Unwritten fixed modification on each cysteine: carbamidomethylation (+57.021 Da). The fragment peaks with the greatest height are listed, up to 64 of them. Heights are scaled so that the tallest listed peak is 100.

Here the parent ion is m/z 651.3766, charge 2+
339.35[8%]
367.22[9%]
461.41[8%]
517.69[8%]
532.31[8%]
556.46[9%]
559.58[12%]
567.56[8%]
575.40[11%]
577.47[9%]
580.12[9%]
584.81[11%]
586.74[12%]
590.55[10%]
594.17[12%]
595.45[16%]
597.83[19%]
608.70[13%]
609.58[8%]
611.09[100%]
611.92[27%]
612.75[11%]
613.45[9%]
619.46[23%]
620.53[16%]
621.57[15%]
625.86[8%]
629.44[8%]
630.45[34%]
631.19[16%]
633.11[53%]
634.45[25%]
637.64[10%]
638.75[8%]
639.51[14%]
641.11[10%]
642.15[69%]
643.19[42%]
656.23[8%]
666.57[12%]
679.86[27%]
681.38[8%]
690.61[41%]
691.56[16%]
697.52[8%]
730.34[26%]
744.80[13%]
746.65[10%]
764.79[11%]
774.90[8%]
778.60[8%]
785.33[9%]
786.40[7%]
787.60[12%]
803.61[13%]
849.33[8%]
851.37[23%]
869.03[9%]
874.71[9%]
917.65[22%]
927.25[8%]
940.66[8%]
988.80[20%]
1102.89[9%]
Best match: VTLANLASAVASGK (confidence 0.99)
Mods: none
Monoisotopic mass: 1300.7351 Da
Error: +2.7 ppm
Intensity explained: 25%
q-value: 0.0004
Neutral mass: 1300.739 Da
Order not shown by the fragments: V1-L3, A11-K14
Annotated peaks: b(4)-H2O 367.22; y(5) 461.41; y(6) 532.31; b(6)-NH3 595.45; y(7) 619.46; precursor-H2O^2+ 642.15; b(7)-NH3 666.57; y(8) 690.61; y(8) isotope 691.56; y(9) 803.61; y(10) 917.65; b(10) 940.66; y(11) 988.80

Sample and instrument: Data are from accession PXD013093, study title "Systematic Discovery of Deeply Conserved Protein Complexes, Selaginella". The sample comes from Selaginella moellendorffii. Experimental condition: run type: fraction series; material: green tissue; extract: native protein extract, size exclusion chromatography; fraction: SEC fraction 33. Protease: trypsin. The instrument used was Orbitrap Fusion Lumos. Fragment tolerance: 0.5 m/z.